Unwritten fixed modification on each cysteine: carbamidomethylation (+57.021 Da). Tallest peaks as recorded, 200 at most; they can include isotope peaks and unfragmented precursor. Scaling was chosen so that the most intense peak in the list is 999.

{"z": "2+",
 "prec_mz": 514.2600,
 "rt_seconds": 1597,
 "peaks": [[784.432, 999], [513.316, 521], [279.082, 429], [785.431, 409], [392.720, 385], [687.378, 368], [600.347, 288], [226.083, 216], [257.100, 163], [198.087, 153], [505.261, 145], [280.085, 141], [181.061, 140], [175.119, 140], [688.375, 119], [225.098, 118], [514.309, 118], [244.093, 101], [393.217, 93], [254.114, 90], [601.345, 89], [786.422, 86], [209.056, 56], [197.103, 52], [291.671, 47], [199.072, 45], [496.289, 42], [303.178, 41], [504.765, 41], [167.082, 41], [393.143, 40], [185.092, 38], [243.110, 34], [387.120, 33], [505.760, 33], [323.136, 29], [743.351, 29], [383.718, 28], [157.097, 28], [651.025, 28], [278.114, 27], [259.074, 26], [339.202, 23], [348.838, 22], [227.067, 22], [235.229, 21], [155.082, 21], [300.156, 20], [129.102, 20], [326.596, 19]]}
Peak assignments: y1 +R (175.119), y2 +Q (303.178), y5 +SPL (600.347), y6 +S (687.378), y7 +P (784.432), y7²⁺ (392.720), b2 +Q(deam)N (244.093), y4-NH3 (496.289), y5-H2O²⁺ (291.671), y7-H2O²⁺ (383.718), b2-H2O (226.083), b2-NH3 (227.067), b3-H2O (323.136), prec-H2O²⁺ (505.261), internal PS-CO (157.097), internal PS-H2O (167.082), internal PS (185.092), internal PLQ (339.202), prec-H2O²⁺ M+1 (505.760), y6 M+1 (688.375), y7 M+1 (785.431)
Rank 1: Q(deam)NPSSPLQR (confidence 0.60); or QN(deam)PSSPLQR (confidence 0.40)
Localization is not certain.

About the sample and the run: Organism(s): Homo sapiens. The peptides come from proteins digested with trypsin. Precursor fragmentation: HCD.